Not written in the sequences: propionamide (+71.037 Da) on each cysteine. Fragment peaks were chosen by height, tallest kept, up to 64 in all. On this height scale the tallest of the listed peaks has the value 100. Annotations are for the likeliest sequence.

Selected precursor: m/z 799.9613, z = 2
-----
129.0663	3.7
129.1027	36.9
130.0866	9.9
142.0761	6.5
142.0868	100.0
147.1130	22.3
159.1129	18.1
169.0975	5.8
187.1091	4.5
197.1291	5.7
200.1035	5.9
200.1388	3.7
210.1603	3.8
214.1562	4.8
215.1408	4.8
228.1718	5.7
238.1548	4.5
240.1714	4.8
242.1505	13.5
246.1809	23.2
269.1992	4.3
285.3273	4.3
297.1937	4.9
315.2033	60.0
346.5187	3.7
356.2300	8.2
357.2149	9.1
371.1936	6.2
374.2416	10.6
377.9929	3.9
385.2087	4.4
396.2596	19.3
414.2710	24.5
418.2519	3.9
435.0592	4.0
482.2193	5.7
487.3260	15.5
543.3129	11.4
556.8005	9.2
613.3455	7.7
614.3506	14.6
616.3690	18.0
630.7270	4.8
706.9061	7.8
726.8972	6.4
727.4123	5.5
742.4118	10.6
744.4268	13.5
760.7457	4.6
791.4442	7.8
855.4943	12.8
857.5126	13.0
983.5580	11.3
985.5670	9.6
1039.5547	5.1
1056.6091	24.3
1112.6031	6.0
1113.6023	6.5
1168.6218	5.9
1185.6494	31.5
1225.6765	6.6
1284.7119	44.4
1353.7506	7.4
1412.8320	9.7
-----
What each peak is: 147.1130 [y1], 374.2416 [y4], 487.3260 [y5], 616.3690 [y6], 744.4268 [y7], 857.5126 [y8], 742.4118 [b7], 855.4943 [b8], 983.5580 [b9], 1112.6031 [b10], 556.8005 [b10²⁺], 1225.6765 [b11], 613.3455 [b11²⁺], 129.1027 [y1-H2O], 130.0866 [y1-NH3], 187.1091 [y2-NH3], 356.2300 [y4-H2O], 357.2149 [y4-NH3], 791.4442 [prec-NH3²⁺], 371.1936 [int LQE], 1113.6023 [b10+i]
What it could be:
1. LSQVDAKLQEIVAGK [55%]
2. LSQVDAKLQEVIAGK [20%]
These differ by one swap of neighbours.
Neutral mass: 1597.908 Da

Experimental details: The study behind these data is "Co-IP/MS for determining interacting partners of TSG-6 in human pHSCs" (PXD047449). The sample under study is from Homo sapiens. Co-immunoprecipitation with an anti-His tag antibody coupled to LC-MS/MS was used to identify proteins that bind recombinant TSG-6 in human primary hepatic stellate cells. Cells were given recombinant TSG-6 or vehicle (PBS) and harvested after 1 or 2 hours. Sample conditions: material: primary hepatic stellate cells; treatment: vehicle (PBS); time: 1 h; extract: anti-His tag co-immunoprecipitation. Proteolysis was carried out with trypsin. Peptides were fragmented with HCD and the spectra were recorded on Orbitrap Fusion.